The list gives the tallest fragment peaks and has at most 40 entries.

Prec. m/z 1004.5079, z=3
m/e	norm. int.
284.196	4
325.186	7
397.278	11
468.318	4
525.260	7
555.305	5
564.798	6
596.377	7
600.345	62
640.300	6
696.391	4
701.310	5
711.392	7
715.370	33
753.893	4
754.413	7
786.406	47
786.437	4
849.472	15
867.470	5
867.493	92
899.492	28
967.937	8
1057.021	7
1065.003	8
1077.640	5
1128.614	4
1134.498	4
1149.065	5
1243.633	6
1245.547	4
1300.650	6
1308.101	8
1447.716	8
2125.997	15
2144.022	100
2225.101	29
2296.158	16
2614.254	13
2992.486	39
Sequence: GLLIAQDGVPLNEADGFGDTQIADPLNTR isolated at M+1 (probable)
Modifications: none | Share of listed intensity explained: 80% | Organism: Caulobacter vibrioides | Measured neutral mass: 3010.502 Da (M+1 peak)
Ions assigned: 284.196 (b(3)) | 325.186 (internal PLN) | 397.278 (b(4)) | 468.318 (b(5)) | 564.798 (y(10)^2) | 596.377 (b(6)) | 600.345 (y(5)) | 711.392 (b(7)) | 715.370 (y(6)) | 786.406 (y(7)) | 849.472 (b(9)-H2O) | 867.493 (b(9)) | 899.492 (y(8)) | 1077.640 (b(11)) | 1128.614 (y(10)) | 1243.633 (y(11)) | 1300.650 (y(12)) | 1447.716 (y(13)) | 2125.997 (y(20)-H2O) | 2144.022 (y(20)) | 2225.101 (b(22)) | 2296.158 (b(23)) | 2614.254 (y(25))

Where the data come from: The sample material stems from Caulobacter vibrioides NA1000. Conditions of this sample: strain: NA1000; medium: PYE. Digestion protease: trypsin. Run on timsTOF Pro.